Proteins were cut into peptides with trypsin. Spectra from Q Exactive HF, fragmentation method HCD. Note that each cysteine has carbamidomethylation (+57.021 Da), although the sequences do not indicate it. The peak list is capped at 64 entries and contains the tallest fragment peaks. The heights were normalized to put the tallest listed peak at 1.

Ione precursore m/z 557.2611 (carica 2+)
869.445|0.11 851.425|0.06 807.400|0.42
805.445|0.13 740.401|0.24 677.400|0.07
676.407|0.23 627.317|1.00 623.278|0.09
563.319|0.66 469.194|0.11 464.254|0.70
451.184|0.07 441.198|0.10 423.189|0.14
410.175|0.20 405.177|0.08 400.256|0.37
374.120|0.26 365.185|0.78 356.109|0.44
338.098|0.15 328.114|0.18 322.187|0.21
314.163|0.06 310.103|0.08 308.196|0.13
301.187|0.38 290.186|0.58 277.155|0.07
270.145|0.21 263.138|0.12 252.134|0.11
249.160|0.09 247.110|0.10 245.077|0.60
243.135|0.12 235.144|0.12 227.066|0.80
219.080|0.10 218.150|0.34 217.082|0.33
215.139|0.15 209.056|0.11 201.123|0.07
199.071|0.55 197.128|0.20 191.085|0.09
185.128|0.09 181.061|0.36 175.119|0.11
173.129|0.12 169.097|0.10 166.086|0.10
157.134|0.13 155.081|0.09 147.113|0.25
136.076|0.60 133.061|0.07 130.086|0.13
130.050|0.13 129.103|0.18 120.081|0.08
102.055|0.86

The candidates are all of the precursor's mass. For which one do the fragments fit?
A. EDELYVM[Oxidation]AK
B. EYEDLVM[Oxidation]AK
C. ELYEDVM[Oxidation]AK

Option A.

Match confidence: very high
Peaks accounted for: y1 147.113 | y2 218.150 | y3 365.185 | y4 464.254 | y5 627.317 | y5(2+) 314.163 | y6 740.401 | y7 869.445 | b2 245.077 | b3 374.120 | y1-18 129.103 | y1-17 130.086 | y2-17 201.123 | y3-64 301.187 | y4-64 400.256 | y5-64 563.319 | y6-64 676.407 | y7-64 805.445 | b2-18 227.066 | b3-18 356.109 | b4-18 469.194 | a1 102.055 | a2 217.082 | int. M[Oxidation]A-28 191.085 | int. EL-28 215.139 | int. M[Oxidation]A 219.080 | int. YV-28 235.144 | int. EL 243.135 | int. VM[Oxidation] 247.110 | int. LY-28 249.160 | int. YV 263.138 | int. LY 277.155 | int. YVM[Oxidation] 410.175 | imm. Y 136.076